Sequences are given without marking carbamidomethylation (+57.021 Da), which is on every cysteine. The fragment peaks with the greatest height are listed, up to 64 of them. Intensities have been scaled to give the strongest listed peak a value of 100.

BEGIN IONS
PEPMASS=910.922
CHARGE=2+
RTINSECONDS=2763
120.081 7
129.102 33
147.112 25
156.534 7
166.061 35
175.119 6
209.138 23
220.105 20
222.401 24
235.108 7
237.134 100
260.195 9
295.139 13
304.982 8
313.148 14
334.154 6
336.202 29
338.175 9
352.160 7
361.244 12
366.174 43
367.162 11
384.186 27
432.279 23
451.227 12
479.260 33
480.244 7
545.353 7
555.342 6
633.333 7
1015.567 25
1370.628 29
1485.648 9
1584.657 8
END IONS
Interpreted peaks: 120.081 (imm(F)), 129.102 (y_1-H2O), 147.112 (y_1), 209.138 (a_2), 237.134 (b_2), 336.202 (b_3), 352.160 (internal HVD), 451.227 (b_4), 1370.628 (y_13), 1485.648 (y_14)
Sequences that fit: {"VHVDPSGTFLATSCSDK": "very likely, 90%"}
Mods: only the fixed ones
Chemical formula: C77H121N21O28S
Intensity explained: 43%
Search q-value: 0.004
Protein's organism: Mus musculus
Measured neutral mass: 1819.829 Da

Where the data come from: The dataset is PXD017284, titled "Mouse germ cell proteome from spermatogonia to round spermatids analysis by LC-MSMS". The sample under study is from Mus musculus. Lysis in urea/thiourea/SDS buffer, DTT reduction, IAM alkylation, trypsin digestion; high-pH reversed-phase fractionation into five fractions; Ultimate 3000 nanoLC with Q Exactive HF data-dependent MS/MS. The sample: material: male germ cells; fraction: fraction 2. Peptides were generated by digestion with trypsin. Data were collected with HCD fragmentation on Q Exactive HF.